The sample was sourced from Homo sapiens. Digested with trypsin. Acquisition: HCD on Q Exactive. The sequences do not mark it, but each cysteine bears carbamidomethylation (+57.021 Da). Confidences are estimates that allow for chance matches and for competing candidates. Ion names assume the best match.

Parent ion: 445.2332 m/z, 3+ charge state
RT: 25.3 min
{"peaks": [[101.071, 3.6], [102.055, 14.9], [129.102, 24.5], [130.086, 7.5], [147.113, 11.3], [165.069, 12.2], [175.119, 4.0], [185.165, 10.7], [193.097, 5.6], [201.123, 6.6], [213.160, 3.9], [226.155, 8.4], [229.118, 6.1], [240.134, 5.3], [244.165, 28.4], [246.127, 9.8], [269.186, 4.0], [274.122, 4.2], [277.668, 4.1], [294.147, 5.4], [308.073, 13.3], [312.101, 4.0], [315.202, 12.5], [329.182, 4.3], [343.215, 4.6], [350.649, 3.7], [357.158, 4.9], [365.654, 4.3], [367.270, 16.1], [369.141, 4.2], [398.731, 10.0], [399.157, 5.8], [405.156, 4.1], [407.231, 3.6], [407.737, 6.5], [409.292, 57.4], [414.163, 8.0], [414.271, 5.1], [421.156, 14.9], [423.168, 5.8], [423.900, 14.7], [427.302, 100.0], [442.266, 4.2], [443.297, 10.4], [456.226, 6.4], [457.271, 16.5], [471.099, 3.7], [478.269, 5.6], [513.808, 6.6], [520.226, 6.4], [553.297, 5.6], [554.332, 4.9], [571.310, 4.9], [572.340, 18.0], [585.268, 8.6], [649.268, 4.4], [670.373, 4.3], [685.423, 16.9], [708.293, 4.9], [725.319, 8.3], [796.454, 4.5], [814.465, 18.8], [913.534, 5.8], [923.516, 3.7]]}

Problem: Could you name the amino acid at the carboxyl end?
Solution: K = lysine.

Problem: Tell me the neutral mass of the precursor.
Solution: 1332.678 Da, the result of (m/z minus 1.00728) times 3.

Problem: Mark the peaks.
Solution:
- immonium E, 102.055
- y(1)-H2O, 129.102
- y(1)-NH3, 130.086
- y(1), 147.113
- y(2)-H2O, 226.155
- y(2), 244.165
- y(5)-H2O++, 277.668
- b(2), 308.073
- y(3), 315.202
- int(EKA), 329.182
- y(6)++, 343.215
- b(3)-CH4SO, 357.158
- y(7)-H2O++, 398.731
- y(7)++, 407.737
- b(3), 421.156
- parent-CH4SO+++, 423.900
- int(IEKA), 442.266
- y(4), 443.297
- b(4)-CH4SO, 456.226
- y(8)++, 457.271
- y(9)++, 513.808
- b(4), 520.226
- y(5)-H2O, 554.332
- y(5), 572.340
- b(5)-CH4SO, 585.268
- b(5), 649.268
- y(6), 685.423
- y(7)-H2O, 796.454
- y(7), 814.465
- y(8), 913.534

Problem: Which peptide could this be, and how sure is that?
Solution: M(ox)CLVEIEKAPK
Probability correct: 99%

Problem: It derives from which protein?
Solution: NADH-ubiquinone oxidoreductase 75 kDa subunit, mitochondrial (NDUFS1, P28331), residues 77 to 87.

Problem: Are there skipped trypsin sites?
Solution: It contains 1, located after K8.